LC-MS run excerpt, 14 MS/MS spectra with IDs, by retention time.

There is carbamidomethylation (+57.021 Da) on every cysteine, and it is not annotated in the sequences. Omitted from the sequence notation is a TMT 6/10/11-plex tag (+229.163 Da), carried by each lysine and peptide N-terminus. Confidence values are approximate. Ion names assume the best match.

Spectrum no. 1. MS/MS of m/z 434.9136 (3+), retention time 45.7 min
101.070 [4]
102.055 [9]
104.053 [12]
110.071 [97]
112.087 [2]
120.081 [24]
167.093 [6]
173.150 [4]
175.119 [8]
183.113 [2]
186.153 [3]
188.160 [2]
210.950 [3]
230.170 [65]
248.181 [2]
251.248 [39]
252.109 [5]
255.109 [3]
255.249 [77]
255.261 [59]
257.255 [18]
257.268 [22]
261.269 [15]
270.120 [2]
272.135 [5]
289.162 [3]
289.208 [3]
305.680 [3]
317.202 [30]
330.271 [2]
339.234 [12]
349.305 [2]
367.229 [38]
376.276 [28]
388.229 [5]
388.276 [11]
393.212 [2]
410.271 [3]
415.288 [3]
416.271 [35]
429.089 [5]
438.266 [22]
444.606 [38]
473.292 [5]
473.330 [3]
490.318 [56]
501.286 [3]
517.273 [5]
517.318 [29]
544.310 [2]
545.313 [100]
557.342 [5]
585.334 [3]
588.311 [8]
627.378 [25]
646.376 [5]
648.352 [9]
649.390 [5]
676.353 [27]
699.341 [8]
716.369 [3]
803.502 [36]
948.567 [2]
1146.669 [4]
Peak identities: b3 545.31 | immonium H 110.07 | intact tag 230.17 | y2 490.32 | b2 416.27 | b1 317.20 | a3 517.32 | y1 376.28 | b4 676.35 | y3 627.38 | immonium M 104.05 | a2 388.28 | immonium E 102.06 | y2-NH3 473.29 | int HN 252.11 | a1 289.21 | y3-NH3²⁺ 305.68
Match: SVEMHNK [very strong, 98%]
Likely co-fragmented peptide: HAFQAEVNR/3 at m/z 434.24, with y1 175.12 | y2 289.16 | y3 388.23 | b2 438.27 | y4 517.27 | b3 585.33 | y5 588.31 | y6 716.37

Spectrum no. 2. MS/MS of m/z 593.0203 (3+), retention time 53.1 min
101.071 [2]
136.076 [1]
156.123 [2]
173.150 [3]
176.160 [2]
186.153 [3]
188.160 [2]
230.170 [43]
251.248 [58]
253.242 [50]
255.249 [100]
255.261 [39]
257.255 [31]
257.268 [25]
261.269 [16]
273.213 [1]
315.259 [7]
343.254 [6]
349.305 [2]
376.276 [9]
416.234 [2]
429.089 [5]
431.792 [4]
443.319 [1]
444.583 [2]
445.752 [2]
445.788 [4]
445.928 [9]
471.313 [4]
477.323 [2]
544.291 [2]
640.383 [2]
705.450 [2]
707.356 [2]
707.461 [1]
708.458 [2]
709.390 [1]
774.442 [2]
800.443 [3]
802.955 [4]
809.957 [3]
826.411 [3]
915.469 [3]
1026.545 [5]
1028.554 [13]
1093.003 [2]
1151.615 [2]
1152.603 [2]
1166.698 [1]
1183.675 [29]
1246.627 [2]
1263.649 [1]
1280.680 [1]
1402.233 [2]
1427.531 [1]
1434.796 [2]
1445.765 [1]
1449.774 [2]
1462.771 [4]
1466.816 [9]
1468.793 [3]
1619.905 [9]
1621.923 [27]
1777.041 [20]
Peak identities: intact tag 230.17 | prec 1777.04 | y1 376.28 | a1 315.26 | b1 343.25 | b2 471.31 | y3²⁺ 431.79 | b6 915.47 | b5 800.44 | y8 1434.80 | immonium Q 101.07 | y8-NH3²⁺ 709.39 | a2 443.32
Match: IQSQNDKEK [strong, 90%]

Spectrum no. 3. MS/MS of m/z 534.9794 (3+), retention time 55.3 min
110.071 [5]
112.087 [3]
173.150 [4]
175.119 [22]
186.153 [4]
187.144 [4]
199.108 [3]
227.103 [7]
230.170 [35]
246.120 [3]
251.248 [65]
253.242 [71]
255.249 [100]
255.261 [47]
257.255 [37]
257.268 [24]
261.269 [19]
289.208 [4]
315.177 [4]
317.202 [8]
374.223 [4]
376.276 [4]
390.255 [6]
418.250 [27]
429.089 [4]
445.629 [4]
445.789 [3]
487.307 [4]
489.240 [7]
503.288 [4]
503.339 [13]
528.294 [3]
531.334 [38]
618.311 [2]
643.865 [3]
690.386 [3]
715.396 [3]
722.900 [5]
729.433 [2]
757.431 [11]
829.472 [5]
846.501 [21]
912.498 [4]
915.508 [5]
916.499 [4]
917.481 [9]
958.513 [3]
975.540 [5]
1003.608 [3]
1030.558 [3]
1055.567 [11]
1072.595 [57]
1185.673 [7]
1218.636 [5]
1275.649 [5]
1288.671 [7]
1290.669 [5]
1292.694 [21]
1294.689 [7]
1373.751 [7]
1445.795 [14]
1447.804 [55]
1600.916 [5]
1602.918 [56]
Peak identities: y7 1072.60 | prec 1602.92 | b3 531.33 | intact tag 230.17 | b2 418.25 | y1 175.12 | y5 846.50 | a3 503.34 | y7-NH3 1055.57 | b5 757.43 | b1 317.20 | y8 1185.67 | a2 390.26 | y5-NH3 829.47 | y6 975.54 | a1 289.21 | y6-NH3 958.51 | immonium R-NH3 112.09 | y9²⁺ 643.87 | a5 729.43
Match: STLPEANKER [very strong, 99%]

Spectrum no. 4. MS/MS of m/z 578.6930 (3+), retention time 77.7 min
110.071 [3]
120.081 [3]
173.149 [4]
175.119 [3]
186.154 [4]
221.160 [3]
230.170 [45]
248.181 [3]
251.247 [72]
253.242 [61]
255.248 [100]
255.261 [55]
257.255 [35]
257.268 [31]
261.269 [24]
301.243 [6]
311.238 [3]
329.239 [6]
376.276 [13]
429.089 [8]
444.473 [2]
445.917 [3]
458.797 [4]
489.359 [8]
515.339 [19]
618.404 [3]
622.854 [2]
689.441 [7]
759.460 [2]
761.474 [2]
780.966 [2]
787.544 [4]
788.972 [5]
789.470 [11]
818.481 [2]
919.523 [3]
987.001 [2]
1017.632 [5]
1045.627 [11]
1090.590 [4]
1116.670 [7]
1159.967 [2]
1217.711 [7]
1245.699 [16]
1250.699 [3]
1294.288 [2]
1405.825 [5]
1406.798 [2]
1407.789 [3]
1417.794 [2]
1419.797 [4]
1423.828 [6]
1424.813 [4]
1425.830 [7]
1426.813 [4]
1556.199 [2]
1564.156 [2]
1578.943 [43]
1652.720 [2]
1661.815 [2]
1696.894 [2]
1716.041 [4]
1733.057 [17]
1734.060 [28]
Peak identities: intact tag 230.17 | prec 1734.06 | b7 1245.70 | y1 376.28 | b5 1045.63 | y2 489.36 | b6 1116.67 | a7 1217.71 | y4 689.44 | b1 329.24 | a1 301.24 | a5 1017.63 | y8 1405.83 | a3 787.54 | b4²⁺ 458.80 | y6 919.52 | y3 618.40 | y5 818.48
Match: VKETEAELK [strong, 90%]

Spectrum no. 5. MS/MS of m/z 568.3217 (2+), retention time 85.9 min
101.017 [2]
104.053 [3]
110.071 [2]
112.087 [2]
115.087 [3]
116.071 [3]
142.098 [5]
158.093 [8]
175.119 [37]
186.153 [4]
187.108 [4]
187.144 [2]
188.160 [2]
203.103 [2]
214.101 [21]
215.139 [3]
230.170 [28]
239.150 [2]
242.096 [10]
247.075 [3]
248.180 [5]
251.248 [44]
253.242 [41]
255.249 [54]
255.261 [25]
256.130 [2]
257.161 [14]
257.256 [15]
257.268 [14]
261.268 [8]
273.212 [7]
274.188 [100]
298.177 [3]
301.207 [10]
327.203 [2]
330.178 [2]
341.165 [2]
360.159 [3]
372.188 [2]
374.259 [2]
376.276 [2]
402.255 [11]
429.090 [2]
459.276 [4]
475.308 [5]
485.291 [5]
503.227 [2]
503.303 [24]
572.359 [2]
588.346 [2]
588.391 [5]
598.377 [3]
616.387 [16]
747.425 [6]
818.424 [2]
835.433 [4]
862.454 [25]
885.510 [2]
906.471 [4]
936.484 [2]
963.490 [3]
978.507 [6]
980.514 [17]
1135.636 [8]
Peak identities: y2 274.19 | y1 175.12 | intact tag 230.17 | b6 862.45 | b3 503.30 | b4 616.39 | y2-NH3 257.16 | b2 402.26 | b1 301.21 | prec 1135.64 | y1-NH3 158.09 | a1 273.21 | b5 747.43 | a3 475.31 | a4 588.39 | b3-H2O 485.29 | y7 835.43 | immonium M 104.05 | int IMD 360.16 | int TI 215.14 | b4-H2O 598.38 | int MD 247.08 | a2 374.26 | y3-NH3 372.19 | y4-NH3 503.23 | immonium R-NH3 112.09 | int TT 203.10 | int TI-CO 187.14
Match: ATTIMDVR [very strong, 99%]

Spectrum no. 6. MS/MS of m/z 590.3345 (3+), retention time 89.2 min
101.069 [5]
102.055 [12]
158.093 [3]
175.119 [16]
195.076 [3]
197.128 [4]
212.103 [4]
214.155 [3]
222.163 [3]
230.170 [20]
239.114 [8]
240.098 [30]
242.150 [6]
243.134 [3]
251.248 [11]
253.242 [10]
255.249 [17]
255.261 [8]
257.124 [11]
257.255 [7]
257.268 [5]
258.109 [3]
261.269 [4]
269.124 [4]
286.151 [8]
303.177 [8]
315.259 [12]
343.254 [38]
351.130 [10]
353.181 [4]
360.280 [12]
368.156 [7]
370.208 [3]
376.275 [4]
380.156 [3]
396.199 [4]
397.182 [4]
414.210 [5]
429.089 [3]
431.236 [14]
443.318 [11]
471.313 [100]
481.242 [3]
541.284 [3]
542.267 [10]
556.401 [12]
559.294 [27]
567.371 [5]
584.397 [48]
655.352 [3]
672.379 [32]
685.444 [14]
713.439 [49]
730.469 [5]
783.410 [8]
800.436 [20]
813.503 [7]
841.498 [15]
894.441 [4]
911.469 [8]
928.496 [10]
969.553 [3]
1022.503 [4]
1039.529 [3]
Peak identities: b2 471.31 | b4 713.44 | b3 584.40 | b1 343.25 | y5 672.38 | int EQ-H2O 240.10 | y4 559.29 | intact tag 230.17 | y6 800.44 | y1 175.12 | b5 841.50 | y3 431.24 | a4 685.44 | immonium E 102.06 | a1 315.26 | a3 556.40 | int QQ 257.12 | a2 443.32 | y4-NH3 542.27 | y7 928.50 | y7-NH3 911.47 | y2-NH3 286.15 | y6-NH3 783.41 | y2 303.18 | a5 813.50 | int QL 242.15 | y3-NH3 414.21 | b3-NH3 567.37 | y1-NH3 158.09 | int QQL 370.21 | y8-NH3 1039.53 | int EQ 258.11 | y5-NH3 655.35 | y4-H2O 541.28 | int QL-CO 214.16 | b6 969.55 | int LE 243.13
Match: LQLEQQQLQQQR [very strong, 99%]

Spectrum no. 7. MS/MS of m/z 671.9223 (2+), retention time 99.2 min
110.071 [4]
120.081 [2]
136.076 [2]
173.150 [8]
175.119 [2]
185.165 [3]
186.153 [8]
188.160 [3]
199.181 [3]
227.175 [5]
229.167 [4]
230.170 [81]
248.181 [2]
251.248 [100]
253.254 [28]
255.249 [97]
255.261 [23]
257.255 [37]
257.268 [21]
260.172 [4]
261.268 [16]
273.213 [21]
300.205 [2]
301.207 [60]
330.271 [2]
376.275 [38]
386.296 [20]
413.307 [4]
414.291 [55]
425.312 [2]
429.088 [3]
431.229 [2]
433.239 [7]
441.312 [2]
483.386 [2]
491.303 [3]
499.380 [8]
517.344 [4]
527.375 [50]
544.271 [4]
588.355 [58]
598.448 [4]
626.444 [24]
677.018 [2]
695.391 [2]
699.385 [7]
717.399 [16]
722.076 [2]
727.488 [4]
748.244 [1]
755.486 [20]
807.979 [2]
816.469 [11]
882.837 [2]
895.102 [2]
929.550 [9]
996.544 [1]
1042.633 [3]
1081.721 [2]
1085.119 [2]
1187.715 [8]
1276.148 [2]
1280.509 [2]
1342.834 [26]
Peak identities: intact tag 230.17 | b1 301.21 | y3 588.36 | b2 414.29 | b3 527.38 | y1 376.28 | prec 1342.83 | b4 626.44 | a1 273.21 | a2 386.30 | b5 755.49 | y4 717.40 | y5 816.47 | y6 929.55 | a3 499.38 | y4-H2O 699.39 | int II 227.18 | a5 727.49 | a4 598.45 | y2 491.30 | int II-CO 199.18 | y7 1042.63
Match: AIIVEPDK [very strong, 99%]

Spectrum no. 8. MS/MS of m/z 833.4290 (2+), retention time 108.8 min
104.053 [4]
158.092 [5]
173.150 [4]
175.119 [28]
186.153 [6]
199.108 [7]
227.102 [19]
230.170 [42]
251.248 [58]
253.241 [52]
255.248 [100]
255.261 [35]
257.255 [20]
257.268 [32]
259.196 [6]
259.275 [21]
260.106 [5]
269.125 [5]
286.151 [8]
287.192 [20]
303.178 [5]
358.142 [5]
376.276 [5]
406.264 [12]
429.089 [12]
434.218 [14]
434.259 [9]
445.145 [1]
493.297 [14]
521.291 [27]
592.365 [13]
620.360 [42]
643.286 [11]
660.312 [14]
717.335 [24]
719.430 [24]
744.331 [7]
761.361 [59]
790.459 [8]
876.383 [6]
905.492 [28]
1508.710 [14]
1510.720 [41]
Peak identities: y6 761.36 | intact tag 230.17 | b4 620.36 | y1 175.12 | b7 905.49 | b3 521.29 | b5 719.43 | b1 287.19 | int PE 227.10 | y3 434.22 | y5 660.31 | a3 493.30 | a4 592.37 | a2 406.26 | y5-NH3 643.29 | b2 434.26 | b6 790.46 | y2-NH3 286.15 | y6-NH3 744.33 | int TP 199.11 | a1 259.20 | y7 876.38 | y1-NH3 158.09 | y2 303.18 | int MQ 260.11 | int PEM 358.14 | immonium M 104.05
Match: GFSVVADTPEMQR [very strong, 99%]

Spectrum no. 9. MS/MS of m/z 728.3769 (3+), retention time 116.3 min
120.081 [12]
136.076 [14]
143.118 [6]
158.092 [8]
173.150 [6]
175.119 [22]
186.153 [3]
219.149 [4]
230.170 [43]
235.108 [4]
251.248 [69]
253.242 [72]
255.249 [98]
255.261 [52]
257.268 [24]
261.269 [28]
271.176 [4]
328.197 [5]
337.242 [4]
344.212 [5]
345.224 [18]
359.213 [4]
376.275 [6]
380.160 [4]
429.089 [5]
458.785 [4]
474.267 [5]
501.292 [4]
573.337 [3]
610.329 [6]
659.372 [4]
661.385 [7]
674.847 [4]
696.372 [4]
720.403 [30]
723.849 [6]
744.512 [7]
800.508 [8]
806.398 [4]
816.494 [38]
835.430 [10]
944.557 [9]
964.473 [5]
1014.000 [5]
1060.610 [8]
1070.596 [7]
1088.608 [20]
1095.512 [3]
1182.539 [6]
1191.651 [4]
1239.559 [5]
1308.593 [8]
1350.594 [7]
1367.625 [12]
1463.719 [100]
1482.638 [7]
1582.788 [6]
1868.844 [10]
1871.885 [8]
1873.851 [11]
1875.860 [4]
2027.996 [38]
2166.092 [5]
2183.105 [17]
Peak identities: b9 1463.72 | intact tag 230.17 | b3 816.49 | y6 720.40 | y1 175.12 | b6 1088.61 | y3 345.22 | prec 2183.11 | y12 1367.63 | immonium F 120.08 | y7 835.43 | b4 944.56 | a6 1060.61 | y1-NH3 158.09 | b6-H2O 1070.60 | y12-NH3 1350.59 | b7²⁺ 610.33 | b9-NH3²⁺ 723.85 | y10 1182.54 | y8 964.47 | b1 344.21 | y11 1239.56 | y4 474.27 | y3-NH3 328.20 | y2-NH3 271.18 | b8²⁺ 674.85 | b5²⁺ 501.29 | y9 1095.51 | y5 573.34
Match: NKDQGSMEDFVEGLR [very strong, 99%]

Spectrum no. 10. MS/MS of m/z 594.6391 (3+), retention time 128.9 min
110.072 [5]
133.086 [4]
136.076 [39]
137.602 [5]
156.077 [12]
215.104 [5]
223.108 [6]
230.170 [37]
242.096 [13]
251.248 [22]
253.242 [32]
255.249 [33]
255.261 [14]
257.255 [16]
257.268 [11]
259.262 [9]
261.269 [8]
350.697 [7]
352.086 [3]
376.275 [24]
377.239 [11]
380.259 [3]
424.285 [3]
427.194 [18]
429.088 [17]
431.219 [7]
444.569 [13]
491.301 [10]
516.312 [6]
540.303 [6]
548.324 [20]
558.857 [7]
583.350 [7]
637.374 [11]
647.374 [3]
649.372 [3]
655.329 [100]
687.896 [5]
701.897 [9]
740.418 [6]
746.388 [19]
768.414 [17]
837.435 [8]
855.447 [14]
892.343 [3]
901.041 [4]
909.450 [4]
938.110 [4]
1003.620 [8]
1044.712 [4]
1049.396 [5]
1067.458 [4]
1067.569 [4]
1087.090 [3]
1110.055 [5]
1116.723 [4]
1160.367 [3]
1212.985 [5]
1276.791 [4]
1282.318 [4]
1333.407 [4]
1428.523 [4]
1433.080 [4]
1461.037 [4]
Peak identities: b3 655.33 | immonium Y 136.08 | intact tag 230.17 | y1 376.28 | y3 548.32 | y5-H2O 746.39 | b4 768.41 | b5 855.45 | b1 377.24 | y2 491.30 | b5-H2O 837.44 | b2 540.30 | a4 740.42 | y6-H2O 909.45 | y4 649.37
Match: FYDLSYDTGDK [very strong, 99%]

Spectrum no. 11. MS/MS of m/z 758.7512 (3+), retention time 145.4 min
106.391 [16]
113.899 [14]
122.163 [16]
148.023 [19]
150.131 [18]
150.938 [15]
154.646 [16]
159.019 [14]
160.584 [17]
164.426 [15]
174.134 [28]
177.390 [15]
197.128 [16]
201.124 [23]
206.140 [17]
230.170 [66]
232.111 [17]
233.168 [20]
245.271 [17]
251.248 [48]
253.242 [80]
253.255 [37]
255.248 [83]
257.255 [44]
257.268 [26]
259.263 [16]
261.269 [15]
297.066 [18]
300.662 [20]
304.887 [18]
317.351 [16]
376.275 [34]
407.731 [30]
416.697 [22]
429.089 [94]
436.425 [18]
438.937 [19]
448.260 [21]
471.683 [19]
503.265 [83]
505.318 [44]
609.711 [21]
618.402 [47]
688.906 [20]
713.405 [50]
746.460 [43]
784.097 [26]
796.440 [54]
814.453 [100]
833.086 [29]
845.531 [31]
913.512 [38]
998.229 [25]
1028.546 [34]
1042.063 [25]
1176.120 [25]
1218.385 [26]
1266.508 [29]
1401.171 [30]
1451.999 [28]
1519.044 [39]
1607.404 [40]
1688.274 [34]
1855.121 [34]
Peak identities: b6 814.45 | b3 503.27 | intact tag 230.17 | b6-H2O 796.44 | b5 713.41 | y3 618.40 | y2 505.32 | y4 746.46 | b7 913.51 | b8 1028.55 | y1 376.28 | y5 845.53
Match: DGTPLTVDQLCVQLEK [very strong, 99%]

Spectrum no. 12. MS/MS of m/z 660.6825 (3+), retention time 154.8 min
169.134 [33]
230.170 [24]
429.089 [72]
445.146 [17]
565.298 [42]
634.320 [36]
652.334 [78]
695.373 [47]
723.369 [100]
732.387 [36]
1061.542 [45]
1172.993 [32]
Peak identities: b5 723.37 | b4 652.33 | a5 695.37 | y9 1061.54 | b3 565.30 | y6 732.39 | b4-H2O 634.32 | intact tag 230.17
Match: GFMSAPVTDISVLEER [strong, 90%]

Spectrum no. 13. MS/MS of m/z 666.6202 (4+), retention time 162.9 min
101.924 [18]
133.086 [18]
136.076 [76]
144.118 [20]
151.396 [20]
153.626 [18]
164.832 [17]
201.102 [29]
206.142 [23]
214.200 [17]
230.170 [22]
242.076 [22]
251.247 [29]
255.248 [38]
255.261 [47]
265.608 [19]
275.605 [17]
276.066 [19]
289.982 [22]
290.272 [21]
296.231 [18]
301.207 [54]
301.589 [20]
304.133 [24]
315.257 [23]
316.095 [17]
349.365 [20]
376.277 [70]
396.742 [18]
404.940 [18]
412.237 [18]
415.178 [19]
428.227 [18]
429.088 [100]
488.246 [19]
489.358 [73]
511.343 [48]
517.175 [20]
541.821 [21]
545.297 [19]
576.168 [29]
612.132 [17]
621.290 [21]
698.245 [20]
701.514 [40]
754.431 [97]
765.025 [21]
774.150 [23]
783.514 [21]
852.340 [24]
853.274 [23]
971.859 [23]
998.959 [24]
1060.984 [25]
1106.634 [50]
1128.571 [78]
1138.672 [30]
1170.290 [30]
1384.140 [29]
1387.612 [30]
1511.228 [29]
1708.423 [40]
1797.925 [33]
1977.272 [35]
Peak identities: b5 754.43 | immonium Y 136.08 | y2 489.36 | y1 376.28 | b1 301.21 | b3 511.34 | y4 701.51 | intact tag 230.17
Match: APLQDYSSVDSGLGDEVVLIK [strong, 90%]

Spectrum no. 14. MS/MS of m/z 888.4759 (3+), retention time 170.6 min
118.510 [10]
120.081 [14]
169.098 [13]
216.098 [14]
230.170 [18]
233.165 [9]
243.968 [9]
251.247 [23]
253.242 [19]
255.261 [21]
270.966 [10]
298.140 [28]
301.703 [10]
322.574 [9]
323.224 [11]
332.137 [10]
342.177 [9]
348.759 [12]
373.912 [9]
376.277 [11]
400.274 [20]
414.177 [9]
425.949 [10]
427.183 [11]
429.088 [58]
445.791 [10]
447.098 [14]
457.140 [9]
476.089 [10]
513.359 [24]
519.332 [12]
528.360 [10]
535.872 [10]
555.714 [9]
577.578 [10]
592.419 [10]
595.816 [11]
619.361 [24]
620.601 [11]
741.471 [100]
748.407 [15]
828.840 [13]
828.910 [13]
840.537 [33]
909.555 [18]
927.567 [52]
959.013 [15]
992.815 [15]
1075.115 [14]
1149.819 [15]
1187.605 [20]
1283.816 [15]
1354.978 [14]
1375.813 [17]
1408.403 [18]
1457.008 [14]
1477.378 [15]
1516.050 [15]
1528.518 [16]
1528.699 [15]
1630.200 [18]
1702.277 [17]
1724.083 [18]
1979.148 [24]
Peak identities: b5 741.47 | b7 927.57 | b6 840.54 | int PAE 298.14 | y3 619.36 | b3 513.36 | b2 400.27 | b7-H2O 909.56 | intact tag 230.17 | y4 748.41 | int GSA 216.10 | immonium F 120.08 | int PAEE 427.18 | y1 376.28
Match: GLLLDVSPAEELSFGSAENEK [strong, 90%]

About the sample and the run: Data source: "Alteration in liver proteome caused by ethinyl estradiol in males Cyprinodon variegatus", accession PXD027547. The sample material stems from Cyprinodon variegatus. Conditions of this sample: run type: fraction series; material: liver; sex: male; TMT mix: 5 ethinyl estradiol 100 ng/L pools and 5 solvent control (DMSO) pools; time: 7 days exposure. The enzyme used for digestion was trypsin. The mass spectrometer was LTQ Orbitrap Elite.